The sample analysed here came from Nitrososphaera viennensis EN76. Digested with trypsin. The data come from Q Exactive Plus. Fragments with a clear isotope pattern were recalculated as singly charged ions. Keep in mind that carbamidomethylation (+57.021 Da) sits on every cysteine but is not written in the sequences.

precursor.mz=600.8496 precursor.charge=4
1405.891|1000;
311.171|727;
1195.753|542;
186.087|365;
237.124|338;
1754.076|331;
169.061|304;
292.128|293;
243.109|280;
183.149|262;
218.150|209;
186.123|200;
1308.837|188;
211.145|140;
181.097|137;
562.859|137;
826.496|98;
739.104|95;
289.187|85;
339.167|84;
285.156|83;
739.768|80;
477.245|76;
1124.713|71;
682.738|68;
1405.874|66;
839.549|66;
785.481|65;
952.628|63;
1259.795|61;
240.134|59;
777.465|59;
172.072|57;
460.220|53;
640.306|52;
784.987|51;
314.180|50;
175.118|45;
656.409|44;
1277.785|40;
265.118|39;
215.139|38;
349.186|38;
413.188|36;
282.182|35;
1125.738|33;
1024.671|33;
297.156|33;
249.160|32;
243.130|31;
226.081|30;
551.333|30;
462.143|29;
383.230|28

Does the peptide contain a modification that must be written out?
None to report.

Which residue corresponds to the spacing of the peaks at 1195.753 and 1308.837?
With a residue mass of 113.084, leucine or isoleucine (L/I) matches the gap of 113.084.

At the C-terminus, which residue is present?
Lysine (K)

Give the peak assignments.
[(218.150, "y2 +AK"), (289.187, "y3 +A"), (839.549, "y8"), (952.628, "y9 +L"), (1124.713, "y11 +TA"), (562.859, "y11^2+"), (1195.753, "y12 +A"), (1308.837, "y13 +L"), (1405.891, "y14 +P"), (784.987, "y15^2+ +Y"), (1754.076, "y17 +GK"), (739.104, "y21^3+"), (186.087, "b2 +AN"), (243.109, "b3 +G"), (169.061, "b2-NH3"), (226.081, "b3-NH3"), (339.167, "b4-NH3"), (172.072, "int NG"), (183.149, "int PL-CO"), (186.123, "int GK"), (211.145, "int PL"), (282.182, "int PLA"), (285.156, "int NGL"), (292.128, "int YQ"), (314.180, "int QGK"), (349.186, "int GKY"), (383.230, "int PLAT"), (477.245, "int YQGK")]

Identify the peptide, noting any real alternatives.
ANGLYQGKYPLATALARPLIAAK (0.99)

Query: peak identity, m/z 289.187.
What appears at m/z 289.187 is y3, namely the last 3 residues (AAK), charge 1+.